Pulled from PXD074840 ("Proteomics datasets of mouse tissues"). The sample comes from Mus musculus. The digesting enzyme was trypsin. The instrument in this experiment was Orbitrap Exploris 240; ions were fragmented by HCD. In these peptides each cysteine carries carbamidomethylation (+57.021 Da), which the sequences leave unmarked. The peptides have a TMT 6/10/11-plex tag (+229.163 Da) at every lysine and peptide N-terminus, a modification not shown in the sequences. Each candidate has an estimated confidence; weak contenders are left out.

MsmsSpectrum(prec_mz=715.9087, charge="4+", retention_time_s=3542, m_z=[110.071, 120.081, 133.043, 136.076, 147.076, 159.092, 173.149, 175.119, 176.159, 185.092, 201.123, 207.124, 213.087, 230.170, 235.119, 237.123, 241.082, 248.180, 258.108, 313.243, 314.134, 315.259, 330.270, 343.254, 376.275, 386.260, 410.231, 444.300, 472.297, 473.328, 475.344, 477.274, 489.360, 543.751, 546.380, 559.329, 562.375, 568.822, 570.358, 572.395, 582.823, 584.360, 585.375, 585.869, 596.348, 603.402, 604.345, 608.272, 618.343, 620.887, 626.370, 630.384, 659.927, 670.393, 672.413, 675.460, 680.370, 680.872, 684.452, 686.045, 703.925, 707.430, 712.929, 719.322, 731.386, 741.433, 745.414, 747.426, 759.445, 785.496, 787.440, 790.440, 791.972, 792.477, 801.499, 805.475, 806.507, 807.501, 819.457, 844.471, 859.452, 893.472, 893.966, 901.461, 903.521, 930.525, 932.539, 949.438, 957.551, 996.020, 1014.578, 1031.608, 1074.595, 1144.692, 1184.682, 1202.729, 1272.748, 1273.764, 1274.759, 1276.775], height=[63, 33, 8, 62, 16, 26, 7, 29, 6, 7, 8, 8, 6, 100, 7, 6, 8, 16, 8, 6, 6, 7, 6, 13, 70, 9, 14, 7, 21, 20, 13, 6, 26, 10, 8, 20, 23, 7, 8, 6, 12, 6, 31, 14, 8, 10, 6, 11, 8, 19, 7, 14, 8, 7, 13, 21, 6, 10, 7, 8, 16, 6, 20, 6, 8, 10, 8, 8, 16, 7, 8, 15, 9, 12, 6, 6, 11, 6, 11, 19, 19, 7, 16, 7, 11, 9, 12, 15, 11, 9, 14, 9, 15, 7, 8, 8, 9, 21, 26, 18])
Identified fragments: 110.071 is imm. H; 136.076 is imm. Y; 230.170 is tag ion; 314.134 is int(TDP); 315.259 is a1; 343.254 is b1; 376.275 is y1; 444.300 is b2; 475.344 is y2; 559.329 is b3; 562.375 is y3; 584.360 is int(PEK); 596.348 is y11^3+; 672.413 is b4; 675.460 is y4; 741.433 is b5-18; 747.426 is int(PEKY); 759.445 is b5; 806.507 is y5; 844.471 is int(PEKYP); 1074.595 is b8
Peptide: LTDISVTDPEKYPHMLSVK [99%]
Modified residues: only the fixed ones; Calculated monoisotopic mass: 2859.6025 Da; Backbone bonds with an ion: 11 of 18; Protein: U6 snRNA-associated Sm-like protein LSm2 (Lsm2, O35900); Residues: 40-58; Residues the ladder does not order: V6-D8, P9-H14